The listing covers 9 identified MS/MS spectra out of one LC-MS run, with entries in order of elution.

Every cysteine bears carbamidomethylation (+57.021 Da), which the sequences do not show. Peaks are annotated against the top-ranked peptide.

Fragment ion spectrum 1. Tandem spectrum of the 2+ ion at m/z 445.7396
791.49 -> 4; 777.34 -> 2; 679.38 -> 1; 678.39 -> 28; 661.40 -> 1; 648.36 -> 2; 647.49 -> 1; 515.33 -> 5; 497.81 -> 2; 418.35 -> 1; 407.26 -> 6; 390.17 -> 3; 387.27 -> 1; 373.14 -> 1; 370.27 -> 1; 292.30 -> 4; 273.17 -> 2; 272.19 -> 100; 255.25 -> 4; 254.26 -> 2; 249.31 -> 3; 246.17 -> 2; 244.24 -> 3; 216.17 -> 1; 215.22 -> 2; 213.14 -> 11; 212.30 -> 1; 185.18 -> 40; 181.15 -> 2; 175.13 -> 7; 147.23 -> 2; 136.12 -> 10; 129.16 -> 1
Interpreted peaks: 272.19 (y2) | 185.18 (a2) | 678.39 (y5) | 213.14 (b2) | 136.12 (immonium Y) | 175.13 (y1) | 515.33 (y4) | 791.49 (y6) | 255.25 (y2-NH3) | 249.31 (y4-H2O++) | 679.38 (y5 isotope) | 387.27 (y3)
Candidate: VIYQDPR
How sure: near certain, 99%
Formula: C40H63N11O12; Calculated mass: 889.4658 Da; Precursor error: -1.3 ppm

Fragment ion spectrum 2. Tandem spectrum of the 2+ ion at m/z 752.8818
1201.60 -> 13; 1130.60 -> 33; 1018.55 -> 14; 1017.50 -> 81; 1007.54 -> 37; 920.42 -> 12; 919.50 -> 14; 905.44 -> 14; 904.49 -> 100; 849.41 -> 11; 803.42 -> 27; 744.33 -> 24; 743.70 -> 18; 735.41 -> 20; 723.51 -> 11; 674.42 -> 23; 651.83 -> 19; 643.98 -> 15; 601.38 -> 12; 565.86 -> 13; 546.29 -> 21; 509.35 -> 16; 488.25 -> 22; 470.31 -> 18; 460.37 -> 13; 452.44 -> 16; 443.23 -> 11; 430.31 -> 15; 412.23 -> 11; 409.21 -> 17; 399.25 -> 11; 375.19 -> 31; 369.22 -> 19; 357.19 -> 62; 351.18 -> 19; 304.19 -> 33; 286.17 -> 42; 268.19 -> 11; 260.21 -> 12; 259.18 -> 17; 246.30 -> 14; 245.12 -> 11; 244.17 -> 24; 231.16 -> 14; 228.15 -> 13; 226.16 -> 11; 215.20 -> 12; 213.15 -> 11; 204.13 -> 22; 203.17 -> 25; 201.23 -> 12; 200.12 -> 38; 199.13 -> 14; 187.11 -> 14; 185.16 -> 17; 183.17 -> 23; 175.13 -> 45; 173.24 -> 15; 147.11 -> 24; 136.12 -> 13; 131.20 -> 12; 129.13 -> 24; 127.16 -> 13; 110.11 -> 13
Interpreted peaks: 904.49 (y7) | 1017.50 (y8) | 357.19 (b4-H2O) | 175.13 (y1 or a2) | 286.17 (b3-H2O) | 1130.60 (y9) | 304.19 (b3) | 375.19 (b4) | 803.42 (y6) | 203.17 (b2) | 674.42 (y5) | 488.25 (b5) | 546.29 (y4) | 651.83 (y11++) | 470.31 (b5-H2O) | 185.16 (b2-H2O) | 409.21 (y3) | 509.35 (y8++) | 1018.55 (y8 isotope) | 905.44 (y7 isotope) | 246.30 (y2) | 1201.60 (y10) | 565.86 (y9++) | 110.11 (immonium H) | 136.12 (immonium Y) | 228.15 (y2-H2O) | 460.37 (a5) | 601.38 (b6)
Candidate: AMTALITEQHYAR
How sure: near certain, 99%
Formula: C65H105N19O20S; Calculated mass: 1503.7504 Da; Precursor error: -0.9 ppm

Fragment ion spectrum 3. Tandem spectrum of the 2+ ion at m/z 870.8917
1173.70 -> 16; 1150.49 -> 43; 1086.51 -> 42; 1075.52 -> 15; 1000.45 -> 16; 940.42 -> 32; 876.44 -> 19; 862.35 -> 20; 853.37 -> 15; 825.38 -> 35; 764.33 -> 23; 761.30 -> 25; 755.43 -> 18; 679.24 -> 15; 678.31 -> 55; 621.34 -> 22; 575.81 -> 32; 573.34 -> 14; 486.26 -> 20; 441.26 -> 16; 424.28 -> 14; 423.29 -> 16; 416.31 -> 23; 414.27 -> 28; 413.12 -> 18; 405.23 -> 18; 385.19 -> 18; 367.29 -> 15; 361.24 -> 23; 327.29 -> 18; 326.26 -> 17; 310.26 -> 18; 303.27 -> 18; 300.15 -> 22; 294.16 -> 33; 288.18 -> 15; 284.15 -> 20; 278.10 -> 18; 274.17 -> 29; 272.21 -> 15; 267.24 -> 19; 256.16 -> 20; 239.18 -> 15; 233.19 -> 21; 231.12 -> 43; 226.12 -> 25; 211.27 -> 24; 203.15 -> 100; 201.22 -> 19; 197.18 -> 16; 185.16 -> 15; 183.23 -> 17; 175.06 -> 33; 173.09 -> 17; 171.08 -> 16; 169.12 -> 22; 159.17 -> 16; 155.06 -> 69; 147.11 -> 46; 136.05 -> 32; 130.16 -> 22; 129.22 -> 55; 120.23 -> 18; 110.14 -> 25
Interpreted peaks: 203.15 (a2) | 678.31 (y6) | 147.11 (y1) | 1150.49 (y10) | 231.12 (b2) | 825.38 (y7) | 294.16 (y2) | 940.42 (y8) | 575.81 (y10++) | 361.24 (a4) | 621.34 (y5) | 486.26 (b5-H2O) | 405.23 (y3-H2O) | 423.29 (y3) | 679.24 (y6 isotope)
Candidate: VMTGDSPLDM(ox)GPTEFK
How sure: near certain, 99%
Formula: C74H117N17O27S2; Calculated mass: 1739.7746 Da; Precursor error: -3.3 ppm

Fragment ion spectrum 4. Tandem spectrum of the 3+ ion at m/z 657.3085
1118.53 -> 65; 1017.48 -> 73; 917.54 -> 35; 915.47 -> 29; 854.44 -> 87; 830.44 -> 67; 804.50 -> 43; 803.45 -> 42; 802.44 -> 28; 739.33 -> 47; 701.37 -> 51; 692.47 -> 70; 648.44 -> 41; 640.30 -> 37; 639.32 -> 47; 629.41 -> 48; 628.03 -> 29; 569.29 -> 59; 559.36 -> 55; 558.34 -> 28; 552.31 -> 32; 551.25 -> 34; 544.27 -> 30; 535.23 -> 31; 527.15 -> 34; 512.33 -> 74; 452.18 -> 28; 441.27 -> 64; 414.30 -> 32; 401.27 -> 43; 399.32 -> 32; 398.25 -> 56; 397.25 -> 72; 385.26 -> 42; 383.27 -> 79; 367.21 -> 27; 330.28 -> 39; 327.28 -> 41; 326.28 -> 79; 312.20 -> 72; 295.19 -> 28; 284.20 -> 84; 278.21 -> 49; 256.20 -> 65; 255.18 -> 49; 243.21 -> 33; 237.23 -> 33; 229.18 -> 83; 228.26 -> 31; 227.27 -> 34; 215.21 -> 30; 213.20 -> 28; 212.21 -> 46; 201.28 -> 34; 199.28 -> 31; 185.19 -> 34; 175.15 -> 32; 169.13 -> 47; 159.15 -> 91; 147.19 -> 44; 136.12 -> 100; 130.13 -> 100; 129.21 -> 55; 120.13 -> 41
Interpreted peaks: 136.12 (immonium Y) | 159.15 (immonium W) | 854.44 (y7) | 229.18 (b2) | 512.33 (y4) | 1017.48 (y8) | 312.20 (b3-H2O) | 1118.53 (y9) | 441.27 (y3) | 569.29 (b6) | 701.37 (y11++) | 278.21 (y2) | 739.33 (y6) | 147.19 (y1) | 401.27 (b4) | 330.28 (b3)
Candidate: NNTAPAPWTYDNIAYMK
How sure: near certain, 99%
Formula: C89H128N22O27S; Calculated mass: 1968.9040 Da; Precursor error: -0.2 ppm

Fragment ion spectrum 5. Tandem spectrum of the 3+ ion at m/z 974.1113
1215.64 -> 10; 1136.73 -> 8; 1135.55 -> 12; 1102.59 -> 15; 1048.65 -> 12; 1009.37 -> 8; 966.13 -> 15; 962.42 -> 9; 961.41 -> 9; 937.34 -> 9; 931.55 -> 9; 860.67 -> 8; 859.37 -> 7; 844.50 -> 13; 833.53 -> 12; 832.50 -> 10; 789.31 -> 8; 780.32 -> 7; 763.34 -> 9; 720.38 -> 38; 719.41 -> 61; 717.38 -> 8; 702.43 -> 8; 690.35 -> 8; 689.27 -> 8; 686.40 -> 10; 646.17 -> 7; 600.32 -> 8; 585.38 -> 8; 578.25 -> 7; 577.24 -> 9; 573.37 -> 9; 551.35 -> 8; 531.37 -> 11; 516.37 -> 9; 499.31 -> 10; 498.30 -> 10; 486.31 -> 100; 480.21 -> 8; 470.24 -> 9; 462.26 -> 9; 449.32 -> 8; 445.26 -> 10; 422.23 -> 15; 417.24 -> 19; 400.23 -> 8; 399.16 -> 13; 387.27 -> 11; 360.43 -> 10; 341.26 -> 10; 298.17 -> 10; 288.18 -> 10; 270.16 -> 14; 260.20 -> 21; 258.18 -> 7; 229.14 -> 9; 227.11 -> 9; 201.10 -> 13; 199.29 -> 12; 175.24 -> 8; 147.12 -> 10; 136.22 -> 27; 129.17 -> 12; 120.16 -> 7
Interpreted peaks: 719.41 (y6) | 136.22 (immonium Y) | 260.20 (a3) | 417.24 (b4) | 422.23 (y3) | 270.16 (b3-H2O) | 399.16 (b4-H2O) | 129.17 (y1-H2O) | 1048.65 (y9) | 1135.55 (y10) | 832.50 (y7) | 360.43 (y6++) | 498.30 (b5-H2O) | 288.18 (b3) | 147.12 (y1) | 937.34 (b17++) | 961.41 (y8) | 516.37 (b5) | 551.35 (y4) | 702.43 (y6-NH3) | 1136.73 (y10 isotope) | 120.16 (immonium F) | 258.18 (y2-NH3)
Candidate: ESAEVFDTKGEESNVYSSEIPAEFQK
How sure: very likely, 90%
Formula: C127H190N30O49; Calculated mass: 2919.3298 Da; Precursor error: -6.1 ppm

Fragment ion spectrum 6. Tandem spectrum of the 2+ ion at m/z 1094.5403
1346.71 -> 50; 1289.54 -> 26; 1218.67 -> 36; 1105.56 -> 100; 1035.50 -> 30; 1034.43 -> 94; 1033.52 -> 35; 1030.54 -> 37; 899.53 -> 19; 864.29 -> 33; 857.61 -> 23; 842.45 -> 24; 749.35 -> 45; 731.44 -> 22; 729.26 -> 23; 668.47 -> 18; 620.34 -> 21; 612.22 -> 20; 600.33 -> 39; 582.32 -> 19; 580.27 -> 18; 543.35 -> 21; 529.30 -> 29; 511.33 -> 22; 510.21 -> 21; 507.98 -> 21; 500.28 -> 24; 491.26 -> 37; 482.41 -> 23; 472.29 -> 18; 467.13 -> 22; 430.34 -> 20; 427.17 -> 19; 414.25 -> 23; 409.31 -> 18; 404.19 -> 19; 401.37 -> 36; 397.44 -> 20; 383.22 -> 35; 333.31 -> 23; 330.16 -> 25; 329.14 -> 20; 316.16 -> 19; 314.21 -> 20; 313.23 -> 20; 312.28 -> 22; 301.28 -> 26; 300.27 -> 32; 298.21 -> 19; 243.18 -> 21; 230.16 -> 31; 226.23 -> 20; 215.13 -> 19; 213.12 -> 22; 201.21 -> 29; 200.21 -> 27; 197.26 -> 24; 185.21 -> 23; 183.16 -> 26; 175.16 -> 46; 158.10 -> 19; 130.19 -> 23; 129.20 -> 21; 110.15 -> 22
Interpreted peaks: 1105.56 (y11) | 1034.43 (y10) | 1346.71 (y14) | 175.16 (y1) | 749.35 (y7) | 600.33 (b6) | 491.26 (y5) | 1218.67 (y12) | 401.37 (b4) | 383.22 (b4-H2O) | 864.29 (y8) | 300.27 (b3) | 1035.50 (y10 isotope) | 529.30 (b5) | 1289.54 (y13) | 842.45 (b8) | 729.26 (b7) | 333.31 (y3) | 511.33 (b5-H2O) | 731.44 (y7-H2O) | 620.34 (y6) | 582.32 (b6-H2O) | 404.19 (y4) | 158.10 (y1-NH3) | 316.16 (y3-NH3) | 899.53 (b9)
Candidate: ADLTQAELGALAGLDEESASAR
How sure: near certain, 99%
Formula: C90H150N26O37; Calculated mass: 2187.0655 Da; Precursor error: +0.2 ppm

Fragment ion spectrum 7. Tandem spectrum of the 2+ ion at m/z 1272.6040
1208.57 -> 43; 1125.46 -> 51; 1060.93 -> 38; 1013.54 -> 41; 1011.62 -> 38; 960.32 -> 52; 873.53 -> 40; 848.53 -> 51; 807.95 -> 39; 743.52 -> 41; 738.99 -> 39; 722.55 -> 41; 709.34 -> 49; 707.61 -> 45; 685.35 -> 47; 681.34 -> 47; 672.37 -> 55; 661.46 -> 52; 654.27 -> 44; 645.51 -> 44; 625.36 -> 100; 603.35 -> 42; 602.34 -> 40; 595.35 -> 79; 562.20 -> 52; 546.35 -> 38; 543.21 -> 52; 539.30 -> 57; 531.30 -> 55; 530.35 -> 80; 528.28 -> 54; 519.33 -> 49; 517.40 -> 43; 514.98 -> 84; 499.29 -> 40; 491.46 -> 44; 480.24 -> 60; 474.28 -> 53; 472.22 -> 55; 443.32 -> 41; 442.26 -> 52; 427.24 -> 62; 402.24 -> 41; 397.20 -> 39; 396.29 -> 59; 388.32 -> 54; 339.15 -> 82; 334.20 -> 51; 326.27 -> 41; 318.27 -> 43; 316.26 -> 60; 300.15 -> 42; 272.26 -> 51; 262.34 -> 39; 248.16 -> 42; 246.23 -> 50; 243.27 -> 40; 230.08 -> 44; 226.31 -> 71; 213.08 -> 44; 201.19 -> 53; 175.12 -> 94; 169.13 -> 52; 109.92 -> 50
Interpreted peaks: 175.12 (y1) | 339.15 (b3) | 396.29 (b4) | 672.37 (b6) | 543.21 (b5) | 960.32 (y8) | 661.46 (y5) | 654.27 (b6-H2O) | 402.24 (y3) | 873.53 (y7)
Candidate: (pyro)-QVQGFEINGNTGALTASPDCVINR
How sure: very likely, 90%
Formula: C107H170N32O38S; Calculated mass: 2543.2075 Da; Precursor error: -5.5 ppm

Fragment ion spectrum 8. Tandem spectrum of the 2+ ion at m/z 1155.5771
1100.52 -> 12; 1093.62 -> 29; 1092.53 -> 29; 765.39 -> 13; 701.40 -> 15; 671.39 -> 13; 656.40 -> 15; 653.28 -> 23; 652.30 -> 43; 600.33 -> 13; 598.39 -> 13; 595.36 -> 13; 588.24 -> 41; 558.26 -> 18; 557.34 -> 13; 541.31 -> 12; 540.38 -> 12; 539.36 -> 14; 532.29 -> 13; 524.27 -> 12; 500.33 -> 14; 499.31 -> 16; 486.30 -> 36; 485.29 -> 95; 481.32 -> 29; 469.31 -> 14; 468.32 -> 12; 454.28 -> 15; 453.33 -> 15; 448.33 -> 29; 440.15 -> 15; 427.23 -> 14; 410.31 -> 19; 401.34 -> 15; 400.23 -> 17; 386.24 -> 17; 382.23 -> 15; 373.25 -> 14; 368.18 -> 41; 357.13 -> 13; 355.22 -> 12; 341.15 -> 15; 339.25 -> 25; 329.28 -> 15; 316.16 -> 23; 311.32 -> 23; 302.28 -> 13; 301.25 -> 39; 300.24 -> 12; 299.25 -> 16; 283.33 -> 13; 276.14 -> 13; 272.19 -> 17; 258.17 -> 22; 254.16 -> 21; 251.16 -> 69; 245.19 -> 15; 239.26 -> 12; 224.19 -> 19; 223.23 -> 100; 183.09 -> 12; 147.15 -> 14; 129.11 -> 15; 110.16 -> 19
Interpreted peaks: 652.30 (y6) | 301.25 (y3) | 448.33 (y4) | 481.32 (b6-H2O) | 653.28 (y6 isotope) | 254.16 (b3-H2O) | 558.26 (a7) | 272.19 (b3) | 400.23 (b5) | 499.31 (b6) | 382.23 (b5-H2O) | 129.11 (y1-H2O) | 147.15 (y1) | 595.36 (y5) | 765.39 (y7)
Candidate: ASLAGVSGLDALVGGNYIGM(ox)M(ox)PGK
How sure: very likely, 90%
Formula: C99H164N26O33S2; Calculated mass: 2309.1396 Da; Precursor error: +0.0 ppm

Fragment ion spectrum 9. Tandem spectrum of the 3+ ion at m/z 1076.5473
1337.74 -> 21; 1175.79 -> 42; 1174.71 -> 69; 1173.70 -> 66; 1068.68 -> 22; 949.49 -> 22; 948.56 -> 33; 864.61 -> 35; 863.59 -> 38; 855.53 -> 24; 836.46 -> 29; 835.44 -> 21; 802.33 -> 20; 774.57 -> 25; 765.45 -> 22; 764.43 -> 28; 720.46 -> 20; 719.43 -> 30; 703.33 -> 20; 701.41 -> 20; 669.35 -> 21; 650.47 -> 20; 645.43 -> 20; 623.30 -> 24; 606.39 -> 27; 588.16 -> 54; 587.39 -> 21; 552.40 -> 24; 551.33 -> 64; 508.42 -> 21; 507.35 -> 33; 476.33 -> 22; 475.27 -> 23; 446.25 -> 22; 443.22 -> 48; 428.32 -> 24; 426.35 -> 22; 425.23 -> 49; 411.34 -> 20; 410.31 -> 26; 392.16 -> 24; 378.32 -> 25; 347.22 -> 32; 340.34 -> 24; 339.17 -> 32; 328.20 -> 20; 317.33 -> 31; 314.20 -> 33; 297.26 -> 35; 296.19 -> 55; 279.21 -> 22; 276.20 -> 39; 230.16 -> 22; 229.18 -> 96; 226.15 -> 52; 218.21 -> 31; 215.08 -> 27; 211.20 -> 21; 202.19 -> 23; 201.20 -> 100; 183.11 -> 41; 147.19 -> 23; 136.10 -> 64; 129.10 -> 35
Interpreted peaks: 201.20 (a2) | 229.18 (b2) | 1173.70 (y11) | 136.10 (immonium Y) | 551.33 (y5) | 425.23 (b4-H2O) | 443.22 (b4) | 276.20 (y5++) | 129.10 (y1-H2O) | 948.56 (y9) | 317.33 (y3) | 218.21 (y2) | 719.43 (b6) | 764.43 (y7) | 606.39 (b5) | 552.40 (y5 isotope) | 147.19 (y1) | 949.49 (y9 isotope) | 446.25 (y4-H2O or b8++) | 835.44 (y8) | 587.39 (y11++) | 211.20 (b2-H2O) | 650.47 (y6) | 328.20 (b3) | 701.41 (b6-H2O)
Candidate: EVVDYLTAVAQM(ox)KPDSGAYPQLANVSFVAK
How sure: near certain, 99%
Formula: C145H227N35O46S; Calculated mass: 3226.6220 Da; Precursor error: -0.6 ppm

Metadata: Conditions of this sample: organism: Salmonella enterica serovar Typhimurium; material: cells; medium: M9CA medium with glucose. Proteolysis was carried out with trypsin. Mass spectrometer used: Orbitrap Fusion Lumos. Fragment tolerance: 0.5 m/z.